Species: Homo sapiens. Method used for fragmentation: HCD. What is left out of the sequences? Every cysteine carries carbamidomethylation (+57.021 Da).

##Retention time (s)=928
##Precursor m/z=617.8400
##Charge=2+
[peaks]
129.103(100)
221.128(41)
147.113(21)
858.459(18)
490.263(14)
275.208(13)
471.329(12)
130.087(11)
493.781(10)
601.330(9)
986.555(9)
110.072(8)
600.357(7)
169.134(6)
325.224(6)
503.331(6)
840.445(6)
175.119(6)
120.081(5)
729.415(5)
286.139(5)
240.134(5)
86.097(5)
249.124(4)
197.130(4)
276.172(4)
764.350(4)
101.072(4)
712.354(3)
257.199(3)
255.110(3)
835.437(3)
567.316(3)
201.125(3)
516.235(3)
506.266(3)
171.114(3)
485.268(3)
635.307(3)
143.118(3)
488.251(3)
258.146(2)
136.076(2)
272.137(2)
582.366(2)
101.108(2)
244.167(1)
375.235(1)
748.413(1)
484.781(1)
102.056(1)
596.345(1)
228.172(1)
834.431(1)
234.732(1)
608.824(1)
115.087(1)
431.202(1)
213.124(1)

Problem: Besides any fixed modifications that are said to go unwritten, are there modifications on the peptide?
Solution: Modifications to report: none.

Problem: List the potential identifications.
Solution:
1) TFKEEEPVKK, 99%

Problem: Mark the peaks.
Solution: y1-H2O = 129.103 | a2 = 221.128 | y1 = 147.113 | y7 = 858.459 | y2 = 275.208 | y4 = 471.329 | y1-NH3 = 130.087 | y8++ = 493.781 | y8 = 986.555 | int(PV-CO) = 169.134 | int(PVK) = 325.224 | y7-H2O = 840.445 | imm F = 120.081 | y6 = 729.415 | int(KE-H2O) = 240.134 | b2 = 249.124 | int(PV) = 197.130 | int(FK) = 276.172 | b6 = 764.350 | y2-H2O = 257.199 | y9++ = 567.316 | int(KEEE) = 516.235 | b4 = 506.266 | y8-NH3++ = 485.268 | b5 = 635.307 | b4-H2O = 488.251 | int(KE) = 258.146 | y5-H2O = 582.366 | imm K = 101.108 | y8-H2O++ = 484.781 | imm E = 102.056 | int(VK) = 228.172 | b7++ = 431.202

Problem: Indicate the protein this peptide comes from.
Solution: Heterogeneous nuclear ribonucleoprotein D0 (HNRNPD, Q14103), residues 229 to 238; the same sequence is also encoded elsewhere (other genes: 1).

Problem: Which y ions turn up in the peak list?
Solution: y1, y2, y4, y6, y7, y8 and y9.

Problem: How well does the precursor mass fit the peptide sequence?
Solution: Calculated m/z 617.8375 implies an error of +4.0 ppm.